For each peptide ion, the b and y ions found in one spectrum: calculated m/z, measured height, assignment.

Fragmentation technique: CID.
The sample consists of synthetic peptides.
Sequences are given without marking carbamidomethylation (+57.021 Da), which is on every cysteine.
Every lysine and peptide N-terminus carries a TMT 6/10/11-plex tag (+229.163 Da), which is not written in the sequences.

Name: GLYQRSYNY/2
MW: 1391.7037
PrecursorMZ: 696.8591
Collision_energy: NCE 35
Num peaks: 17
287.192 5 b1
296.124 3 y2
400.276 9 b2
424.253 13 b5++
459.187 5 y3
467.769 7 b6++
549.301 10 b7++
563.339 15 b3
606.322 100 b8++
691.398 6 b4
702.321 2 y5
830.379 15 y6
847.499 1 b5
934.531 1 b6
993.442 13 y7
1097.594 3 b7
1106.526 3 y8

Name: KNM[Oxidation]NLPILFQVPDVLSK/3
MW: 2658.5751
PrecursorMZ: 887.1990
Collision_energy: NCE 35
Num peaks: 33
376.276 10 y1
444.274 6 y6++
463.308 21 y2
481.778 3 b4++
493.808 3 y7++
538.320 20 b5++
576.392 18 y3
586.847 3 b6++
587.428 2 b1
643.389 34 b7++
675.460 43 y4
699.931 41 b8++
773.465 54 b9++
790.487 5 y5
792.982 3 y12++
837.494 100 b10++
935.555 1 b12++
962.549 1 b4
986.608 18 y7
993.068 10 b13++
1042.603 14 b14++
1075.633 15 b5
1099.145 7 b15++
1114.667 10 y8
1142.661 4 b16++
1261.735 11 y9
1285.770 5 b7
1374.819 5 y10
1398.854 4 b8
1545.923 3 b9
1584.956 4 y12
1673.981 2 b10
1773.050 4 b11

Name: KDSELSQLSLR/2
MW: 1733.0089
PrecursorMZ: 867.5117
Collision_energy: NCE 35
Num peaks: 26
375.235 3 y3
473.272 5 y8++
488.319 10 y4
516.310 3 b5++
516.788 2 y9++
559.827 14 b6++
587.428 45 b1
616.378 8 y5
623.856 22 b7++
680.398 17 b8++
702.455 94 b2
703.410 25 y6
723.914 25 b9++
780.456 15 b10++
789.487 54 b3
816.494 36 y7
918.530 26 b4
945.536 23 y8
1031.614 8 b5
1032.568 100 y9
1118.646 4 b6
1147.595 41 y10
1246.704 10 b7
1359.788 11 b8
1446.820 7 b9
1559.905 18 b10

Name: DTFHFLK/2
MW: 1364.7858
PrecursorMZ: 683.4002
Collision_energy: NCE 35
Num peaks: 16
345.197 41 b1
365.690 3 b4++
376.276 63 y1
387.247 7 y4++
439.224 2 b5++
446.245 30 b2
489.360 76 y2
511.305 6 y6++
593.313 51 b3
636.428 100 y3
730.372 66 b4
773.487 78 y4
877.441 51 b5
920.556 35 y5
990.525 38 b6
1021.603 43 y6

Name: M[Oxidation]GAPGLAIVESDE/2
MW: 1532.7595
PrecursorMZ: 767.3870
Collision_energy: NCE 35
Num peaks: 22
263.087 5 y2
350.119 19 y3
377.206 16 b1
434.227 4 b2
479.162 63 y4
505.264 100 b3
578.230 56 y5
602.317 33 b4
659.338 16 b5
691.314 25 y6
772.422 9 b6
843.460 35 b7
875.436 4 y8
932.457 3 y9
956.544 100 b8
1029.510 80 y10
1055.612 63 b9
1100.547 3 y11
1157.568 5 y12
1184.655 24 b10
1271.687 3 b11
1386.714 1 b12

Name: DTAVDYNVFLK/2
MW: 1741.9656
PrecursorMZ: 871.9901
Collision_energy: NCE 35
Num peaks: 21
345.197 14 b1
376.276 27 y1
446.245 10 b2
489.360 22 y2
517.282 23 b3
616.350 22 b4
636.428 35 y3
699.895 2 y10++
731.377 100 b5
735.497 12 y4
849.540 27 y5
894.441 10 b6
1008.484 20 b7
1012.603 79 y6
1107.552 24 b8
1127.630 31 y7
1226.698 13 y8
1254.620 15 b9
1297.735 9 y9
1367.704 12 b10
1398.783 11 y10

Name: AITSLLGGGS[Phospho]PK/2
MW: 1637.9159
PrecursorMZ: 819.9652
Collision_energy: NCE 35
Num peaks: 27
301.207 6 b1
376.276 23 y1
414.291 7 b2
462.741 1 y7++
473.328 100 y2
515.339 6 b3
519.283 2 y8++
562.799 2 y9++
602.371 7 b4
613.323 3 y10++
640.327 3 y3
669.865 5 y11++
697.348 36 y4
715.455 20 b5
754.370 10 y5
811.391 22 y6
828.539 20 b6
885.561 10 b7
924.475 6 y7
942.582 4 b8
999.604 5 b9
1037.559 3 y8
1124.591 6 y9
1166.602 6 b10
1225.639 3 y10
1263.655 4 b11
1338.723 1 y11

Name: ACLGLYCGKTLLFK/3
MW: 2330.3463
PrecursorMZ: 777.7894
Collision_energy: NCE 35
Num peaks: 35
301.207 14 b1
318.718 1 y3++
375.260 2 y4++
376.276 39 y1
461.238 29 b2
523.344 66 y2
574.322 22 b3
604.413 13 y6++
631.344 24 b4
632.923 34 y7++
636.428 55 y3
712.939 45 y8++
741.404 60 b9++
744.428 35 b5
749.512 41 y4
791.928 51 b10++
794.470 25 y9++
848.470 100 b11++
850.560 50 y5
879.523 89 y11++
905.012 63 b12++
907.491 25 b6
936.065 38 y12++
978.546 32 b13++
1016.080 49 y13++
1067.521 13 b7
1124.543 5 b8
1207.818 3 y6
1264.839 7 y7
1424.870 5 y8
1481.801 2 b9
1587.933 3 y9
1695.933 2 b11
1758.039 2 y11
1809.017 2 b12

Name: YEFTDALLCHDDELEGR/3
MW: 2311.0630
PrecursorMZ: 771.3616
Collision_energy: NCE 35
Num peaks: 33
232.140 14 y2
361.183 6 y3
393.234 3 b1
474.267 18 y4
485.715 29 y8++
522.276 15 b2
565.730 42 y9++
603.310 34 y5
622.272 25 y10++
669.345 17 b3
678.814 15 y11++
714.333 60 y12++
718.337 39 y6
740.361 13 b10++
797.874 16 b11++
822.370 2 y14++
833.364 64 y7
855.388 53 b12++
885.419 100 b5
895.904 6 y15++
919.909 23 b13++
956.456 79 b6
960.426 4 y16++
970.422 71 y8
976.451 19 b14++
1040.972 90 b15++
1069.540 82 b7
1130.453 68 y9
1182.624 39 b8
1243.537 23 y10
1342.655 17 b9
1356.621 3 y11
1427.658 1 y12

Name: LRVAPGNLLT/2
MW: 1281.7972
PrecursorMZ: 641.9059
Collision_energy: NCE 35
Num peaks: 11
469.293 23 b7++
499.355 2 b2
517.298 4 y5
525.835 85 b8++
582.377 100 b9++
598.424 2 b3
614.351 6 y6
669.461 9 b4
823.535 1 b6
937.578 7 b7
1050.662 11 b8

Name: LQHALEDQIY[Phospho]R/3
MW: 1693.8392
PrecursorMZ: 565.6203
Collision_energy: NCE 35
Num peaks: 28
175.119 2 y1
304.690 100 b3++
340.208 92 b4++
343.254 7 b1
387.663 2 y5++
396.750 32 b5++
418.149 20 y2
452.184 3 y6++
461.271 41 b6++
471.313 55 b2
508.726 7 y7++
518.785 71 b7++
531.233 20 y3
544.245 15 y8++
582.814 18 b8++
608.372 33 b3
612.774 4 y9++
639.356 12 b9++
659.291 8 y4
679.409 15 b4
760.871 7 b10++
774.318 42 y5
792.493 4 b5
903.361 26 y6
921.536 2 b6
1016.445 32 y7
1036.562 1 b7
1087.482 7 y8

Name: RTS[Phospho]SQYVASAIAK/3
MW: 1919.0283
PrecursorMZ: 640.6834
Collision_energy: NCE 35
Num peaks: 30
316.221 1 y4++
327.662 1 b3++
359.737 3 y5++
376.276 37 y1
386.271 7 b1
395.255 1 y6++
435.208 13 b5++
447.313 82 y2
487.319 1 b2
516.739 46 b6++
526.321 3 y8++
560.397 65 y3
566.273 84 b7++
590.350 3 y9++
601.792 100 b8++
631.434 27 y4
645.308 2 b9++
654.317 2 b3
680.827 34 b10++
717.366 3 y11++
718.466 33 y5
737.369 94 b11++
741.349 2 b4
772.887 58 b12++
789.503 36 y6
869.408 2 b5
888.572 12 y7
1032.471 2 b6
1051.635 4 y8
1131.540 2 b7

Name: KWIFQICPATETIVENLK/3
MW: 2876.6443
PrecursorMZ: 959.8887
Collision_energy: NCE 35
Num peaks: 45
376.276 21 y1
387.257 5 b2++
443.799 5 b3++
472.803 5 y6++
489.360 13 y2
517.334 9 b4++
581.363 53 b5++
587.428 7 b1
587.848 1 y8++
603.403 22 y3
637.905 44 b6++
673.890 2 y10++
717.920 100 b7++
722.416 11 y11++
732.445 40 y4
766.447 6 b8++
773.507 4 b2
801.965 21 b9++
802.432 25 y12++
831.514 69 y5
852.489 24 b10++
858.974 7 y13++
886.591 11 b3
917.010 29 b11++
923.003 5 y14++
944.598 18 y6
967.534 23 b12++
996.537 1 y15++
1024.076 32 b13++
1033.660 11 b4
1045.646 20 y7
1073.610 49 b14++
1138.132 10 b15++
1161.719 14 b5
1174.688 15 y8
1195.153 19 b16++
1251.695 30 b17++
1274.802 18 b6
1275.736 22 y9
1346.773 4 y10
1434.833 24 b7
1443.826 35 y11
1602.923 2 b9
1603.856 10 y12
1716.940 2 y13

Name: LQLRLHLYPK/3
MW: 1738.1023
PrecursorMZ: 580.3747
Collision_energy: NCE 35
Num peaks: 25
318.700 2 y3++
343.254 9 b1
370.753 22 b4++
375.242 4 y4++
376.276 30 y1
427.295 4 b5++
443.771 4 y5++
471.313 7 b2
473.328 100 y2
495.824 39 b6++
500.313 9 y6++
552.366 57 b7++
584.397 2 b3
633.898 52 b8++
634.906 35 y8++
636.392 30 y3
682.424 15 b9++
698.935 30 y9++
740.498 4 b4
749.476 13 y4
853.582 2 b5
886.535 4 y5
999.619 7 y6
1103.725 2 b7
1266.788 9 b8